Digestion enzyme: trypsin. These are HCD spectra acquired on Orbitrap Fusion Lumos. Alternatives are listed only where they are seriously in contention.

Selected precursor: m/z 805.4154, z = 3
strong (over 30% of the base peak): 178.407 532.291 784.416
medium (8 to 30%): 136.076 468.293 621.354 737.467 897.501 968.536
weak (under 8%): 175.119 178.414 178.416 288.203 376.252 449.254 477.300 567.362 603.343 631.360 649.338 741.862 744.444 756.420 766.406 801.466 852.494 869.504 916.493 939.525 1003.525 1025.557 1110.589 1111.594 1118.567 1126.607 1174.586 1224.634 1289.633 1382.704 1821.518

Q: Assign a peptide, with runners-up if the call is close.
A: (tmtpro)-ATGSYIAGTNGNSN(deam)GLVPM(ox)LR, very strong

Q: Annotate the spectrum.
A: 175.12 = y1; 288.20 = y2; 532.29 = y4; 631.36 = y5; 744.44 = y6; 801.47 = y7; 916.49 = y8; 1003.53 = y9; 1174.59 = y11; 376.25 = b1; 477.30 = b2; 621.35 = b4; 784.42 = b5; 897.50 = b6; 968.54 = b7; 1025.56 = b8; 1126.61 = b9; 468.29 = y4-64; 567.36 = y5-64; 737.47 = y7-64; 852.49 = y8-64; 939.53 = y9-64; 1110.59 = y11-64; 1224.63 = y12-64; 1382.70 = y14-64; 603.34 = b4-18; 766.41 = b5-18; 756.42 = a5; 869.50 = a6; 136.08 = imm(Y); 1111.59 = y11-64 M+1

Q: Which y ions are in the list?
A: y1, y2, y4, y5, y6, y7, y8, y9 and y11.

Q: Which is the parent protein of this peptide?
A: Ribonucleoside-diphosphate reductase large subunit (RRM1, P23921), residues 257 to 277.

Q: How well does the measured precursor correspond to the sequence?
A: The calculated m/z comes out at 805.4150, for an error of +0.5 ppm.